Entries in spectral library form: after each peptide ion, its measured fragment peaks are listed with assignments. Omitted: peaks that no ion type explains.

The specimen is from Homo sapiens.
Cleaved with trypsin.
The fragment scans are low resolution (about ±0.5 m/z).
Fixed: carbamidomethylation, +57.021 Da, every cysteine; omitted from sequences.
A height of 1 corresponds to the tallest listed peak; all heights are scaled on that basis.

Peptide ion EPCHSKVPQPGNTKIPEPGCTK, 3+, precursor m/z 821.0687
370.1=0.09 (b6++ or b3-NH3)
562.2=0.82 (y5)
563.2=0.22 (y5 isotope)
593.2=0.17 (b5-H2O)
611.4=0.12 (b5)
691.3=0.12 (y6)
699.8=0.28 (y13++)
721.4=0.14 (b6-H2O)
764.0=0.09 (y14++)
788.4=1.00 (y7)
789.4=0.44 (y7 isotope)
812.4=0.25 (y15++)
815.2=0.85 (p-H2O+++)
828.4=0.21 (b15-H2O++)
837.5=0.18 (b15++)
838.3=0.24 (b7)
901.5=0.30 (y8)
902.5=0.13 (y8 isotope)
941.5=0.09 (b17-H2O++)
969.5=0.09 (y18++)
1029.5=0.17 (y9)
1045.5=0.20 (b9-H2O)
1046.4=0.10 (b9-H2O isotope)
1398.7=0.16 (y13)
1399.7=0.14 (y13 isotope)
Conf.: 0.99